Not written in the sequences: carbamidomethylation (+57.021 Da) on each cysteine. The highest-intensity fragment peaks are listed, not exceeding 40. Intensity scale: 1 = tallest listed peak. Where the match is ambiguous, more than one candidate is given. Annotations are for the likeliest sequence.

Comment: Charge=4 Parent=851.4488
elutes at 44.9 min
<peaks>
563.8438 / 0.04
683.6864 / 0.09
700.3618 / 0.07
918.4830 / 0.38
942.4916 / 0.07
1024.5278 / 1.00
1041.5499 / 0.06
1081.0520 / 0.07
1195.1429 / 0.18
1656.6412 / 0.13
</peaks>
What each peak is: y15(2+) = 918.4830 | y17(2+) +PD = 1024.5278 | y18(2+) +I = 1081.0520 | y20(2+) +EV = 1195.1429
Likeliest peptide: GGSPGDLFAVIEVIPDPVLKRDDTNILYTCK 0.60 / anything else 0.40
Precursor neutral mass: 3401.766 Da

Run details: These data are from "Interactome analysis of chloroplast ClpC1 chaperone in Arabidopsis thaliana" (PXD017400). The material is from Arabidopsis thaliana. Sample details: material: rosette leaf, StrepTactin affinity eluate. The protein sample was treated with trypsin for digestion. Spectra were acquired on Q Exactive.